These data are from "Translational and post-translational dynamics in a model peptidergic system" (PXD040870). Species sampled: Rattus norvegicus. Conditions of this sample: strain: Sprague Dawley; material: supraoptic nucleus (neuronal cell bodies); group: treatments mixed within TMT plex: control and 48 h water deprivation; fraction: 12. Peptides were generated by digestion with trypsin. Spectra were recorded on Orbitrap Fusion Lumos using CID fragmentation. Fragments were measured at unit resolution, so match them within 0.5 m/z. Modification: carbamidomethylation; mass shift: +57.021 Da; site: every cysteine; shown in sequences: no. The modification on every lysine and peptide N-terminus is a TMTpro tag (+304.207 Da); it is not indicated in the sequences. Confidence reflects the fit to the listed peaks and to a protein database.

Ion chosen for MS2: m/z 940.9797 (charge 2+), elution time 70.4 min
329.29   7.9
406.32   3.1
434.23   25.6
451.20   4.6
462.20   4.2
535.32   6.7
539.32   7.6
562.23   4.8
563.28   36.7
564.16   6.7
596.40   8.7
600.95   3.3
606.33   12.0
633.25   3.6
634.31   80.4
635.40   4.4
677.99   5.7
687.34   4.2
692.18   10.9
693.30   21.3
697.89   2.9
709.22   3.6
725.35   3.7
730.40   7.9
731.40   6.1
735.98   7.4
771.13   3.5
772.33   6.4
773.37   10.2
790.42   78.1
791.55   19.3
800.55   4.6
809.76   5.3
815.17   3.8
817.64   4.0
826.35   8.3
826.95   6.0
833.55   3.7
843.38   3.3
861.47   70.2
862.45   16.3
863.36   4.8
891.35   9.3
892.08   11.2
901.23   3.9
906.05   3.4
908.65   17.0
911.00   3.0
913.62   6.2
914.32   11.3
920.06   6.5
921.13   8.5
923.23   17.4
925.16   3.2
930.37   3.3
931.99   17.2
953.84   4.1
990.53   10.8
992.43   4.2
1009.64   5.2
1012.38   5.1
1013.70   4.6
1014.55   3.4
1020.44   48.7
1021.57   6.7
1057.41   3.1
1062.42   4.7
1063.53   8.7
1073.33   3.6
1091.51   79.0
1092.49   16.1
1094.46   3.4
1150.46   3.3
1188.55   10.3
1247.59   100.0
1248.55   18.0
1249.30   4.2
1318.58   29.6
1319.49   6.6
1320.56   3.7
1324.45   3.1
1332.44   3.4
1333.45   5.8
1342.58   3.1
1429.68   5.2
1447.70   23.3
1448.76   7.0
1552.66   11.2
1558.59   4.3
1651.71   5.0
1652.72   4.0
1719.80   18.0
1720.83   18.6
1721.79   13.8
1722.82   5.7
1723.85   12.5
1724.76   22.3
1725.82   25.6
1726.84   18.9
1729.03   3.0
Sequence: EEAPCEAPPGPLPGR (prob. 0.99)
Mods: only the fixed ones; Molecular formula: C75[13C]7H130N20[15N]2O26S; Calculated mass: 1879.9423 Da; Share of listed intensity explained: 66%; Cleavages seen: 11 of 14; Protein match: PH domain leucine-rich repeat protein phosphatase 1 (Phlpp1, Q9WTR8); Residues: 53-67; Measured neutral mass: 1879.945 Da; Residues whose order the peaks leave open: P11-L12, P13-R15
Fragment ions: 329.29 is y3, 406.32 is a1, 434.23 is b1, 535.32 is a2, 539.32 is y5, 563.28 is b2, 564.16 is b2 isotope, 596.40 is y6, 606.33 is a3, 634.31 is b3, 635.40 is b3 isotope, 693.30 is y7, 731.40 is b4, 773.37 is y8-NH3, 790.42 is y8, 791.55 is y8 isotope, 861.47 is y9, 862.45 is y9 isotope, 891.35 is b5, 931.99 is precursor-H2O^2, 990.53 is y10, 992.43 is a6, 1020.44 is b6, 1021.57 is b6 isotope, 1063.53 is a7, 1091.51 is b7, 1092.49 is b7 isotope, 1150.46 is y11, 1188.55 is b8, 1247.59 is y12, 1248.55 is y12 isotope, 1318.58 is y13, 1319.49 is y13 isotope, 1342.58 is b10, 1429.68 is y14-H2O, 1447.70 is y14, 1448.76 is y14 isotope, 1552.66 is b12